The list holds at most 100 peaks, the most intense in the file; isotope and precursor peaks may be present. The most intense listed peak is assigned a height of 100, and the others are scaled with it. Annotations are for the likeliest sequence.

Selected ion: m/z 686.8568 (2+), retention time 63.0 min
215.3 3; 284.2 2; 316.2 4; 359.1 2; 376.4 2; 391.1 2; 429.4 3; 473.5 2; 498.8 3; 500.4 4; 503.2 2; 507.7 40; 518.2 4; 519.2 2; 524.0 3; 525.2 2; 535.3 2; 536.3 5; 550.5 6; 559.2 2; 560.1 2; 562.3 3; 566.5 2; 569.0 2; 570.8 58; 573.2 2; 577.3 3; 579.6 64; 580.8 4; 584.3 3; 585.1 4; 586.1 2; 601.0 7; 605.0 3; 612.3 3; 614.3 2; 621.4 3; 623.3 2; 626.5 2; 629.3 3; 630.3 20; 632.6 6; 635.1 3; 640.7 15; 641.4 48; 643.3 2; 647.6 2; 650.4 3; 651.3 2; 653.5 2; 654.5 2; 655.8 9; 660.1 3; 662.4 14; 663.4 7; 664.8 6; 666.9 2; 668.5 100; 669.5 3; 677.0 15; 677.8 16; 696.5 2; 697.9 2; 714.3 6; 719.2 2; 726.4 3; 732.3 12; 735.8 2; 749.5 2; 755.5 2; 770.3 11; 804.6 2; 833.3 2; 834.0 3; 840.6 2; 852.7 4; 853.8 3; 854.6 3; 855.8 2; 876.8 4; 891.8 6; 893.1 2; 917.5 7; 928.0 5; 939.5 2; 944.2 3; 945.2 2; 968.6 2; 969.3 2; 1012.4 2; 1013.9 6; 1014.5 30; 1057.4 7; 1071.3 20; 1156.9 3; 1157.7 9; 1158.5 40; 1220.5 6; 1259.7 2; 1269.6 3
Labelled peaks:
316.2,y(2)
429.4,y(3)
641.4,y(5)
770.3,y(6)
917.5,y(7)
1014.5,y(8)
507.7,y(8) 2+
1071.3,y(9)
1158.5,y(10)
579.6,y(10) 2+
1259.7,y(11)
630.3,y(11) 2+
359.1,b(4)
732.3,b(7)
1057.4,b(10)
1220.5,b(11)
570.8,y(10)-H2O 2+
284.2,b(3)-H2O
714.3,b(7)-H2O
677.8,p-H2O 2+
Assignment: ITSGPFEPDLYK[+6.0201], 99%
Modifications: a heavy SILAC label on K12; Monoisotopic mass: 1371.7018 Da; Mass error: -2.0 ppm; Backbone bonds with an ion: 10 of 11; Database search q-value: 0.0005; Precursor neutral mass: 1371.699 Da; Order taken from the database: P8-D9

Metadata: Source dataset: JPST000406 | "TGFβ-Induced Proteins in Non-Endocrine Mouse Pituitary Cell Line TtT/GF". The origin of the sample is Mus musculus. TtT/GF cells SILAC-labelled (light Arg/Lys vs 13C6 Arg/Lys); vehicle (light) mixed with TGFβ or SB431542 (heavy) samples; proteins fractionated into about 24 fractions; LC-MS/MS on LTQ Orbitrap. Sample conditions: strain: TtT/GF; material: cultured cells; silac mix: vehicle (light) and TGFβ (heavy); fraction: fraction 4. Digestion of the proteins employed trypsin. The instrument in this experiment was LTQ Orbitrap. Low-resolution MS/MS; allow 0.5 m/z on fragment masses.